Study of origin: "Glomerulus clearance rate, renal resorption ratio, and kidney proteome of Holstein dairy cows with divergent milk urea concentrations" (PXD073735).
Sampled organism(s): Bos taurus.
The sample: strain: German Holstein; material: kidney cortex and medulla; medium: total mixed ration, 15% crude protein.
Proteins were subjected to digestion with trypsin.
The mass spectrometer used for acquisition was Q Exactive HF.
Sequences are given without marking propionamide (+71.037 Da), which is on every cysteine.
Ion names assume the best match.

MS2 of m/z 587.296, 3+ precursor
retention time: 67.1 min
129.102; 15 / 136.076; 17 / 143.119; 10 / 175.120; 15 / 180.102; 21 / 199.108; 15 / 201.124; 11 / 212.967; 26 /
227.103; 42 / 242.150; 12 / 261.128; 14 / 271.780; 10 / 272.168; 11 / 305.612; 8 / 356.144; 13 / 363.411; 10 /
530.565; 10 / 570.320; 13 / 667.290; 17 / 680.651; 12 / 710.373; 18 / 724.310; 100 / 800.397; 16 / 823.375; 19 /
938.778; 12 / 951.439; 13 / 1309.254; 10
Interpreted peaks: y1+ +R = 175.120, y5+ = 667.290, y6+ +G = 724.310, y7+ +V = 823.375, y9+ +GA = 951.439, b2+ +QL = 242.150, b6+ = 710.373, PEE internal = 356.144
Suggested sequence: QLLPEEVGAVGMETMR
Estimated confidence: strong, 90%
Modified residues: none
Molecular formula: C74H126N20O25S2
Calculated mass: 1758.8644 Da
Bond coverage: 7 of 15
Precursor neutral mass: 1758.866 Da
Residues whose order the peaks leave open: Q1-L2, L3-E6, G8-A9, M12-M15